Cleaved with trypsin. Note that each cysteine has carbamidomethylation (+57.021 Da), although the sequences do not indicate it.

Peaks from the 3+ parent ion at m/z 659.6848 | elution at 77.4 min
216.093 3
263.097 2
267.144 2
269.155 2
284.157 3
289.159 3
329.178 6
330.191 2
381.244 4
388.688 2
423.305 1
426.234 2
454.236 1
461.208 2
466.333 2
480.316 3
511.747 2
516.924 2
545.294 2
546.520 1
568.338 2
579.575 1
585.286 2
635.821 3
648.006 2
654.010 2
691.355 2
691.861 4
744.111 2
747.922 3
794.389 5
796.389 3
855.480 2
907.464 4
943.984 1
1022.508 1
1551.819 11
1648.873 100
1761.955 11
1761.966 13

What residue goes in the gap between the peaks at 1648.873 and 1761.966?
That is a gap of 113.093, so it matches leucine or isoleucine (L/I) (residue mass 113.084).

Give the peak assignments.
216.093: b2
289.159: y2
329.178: b3
388.688: y7-H2O^2
426.234: b4
454.236: y8^2
461.208: y4
480.316: int PGLLV
511.747: y9^2
585.286: y10^2
654.010: p-NH3^3
691.355: y12^2
747.922: y13^2
794.389: y7
907.464: y8
1022.508: y9
1551.819: y14
1648.873: y15
1761.966: y16

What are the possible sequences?
TNIPGLLVFDLPVHGDNR [near certain]

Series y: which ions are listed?
y2, y4, y7, y8, y9, y10, y12, y13, y14, y15 and y16.

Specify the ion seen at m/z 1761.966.
The m/z 1761.966 peak is y16, meaning the last 16 residues (IPGLLVFDLPVHGDNR), charge 1+.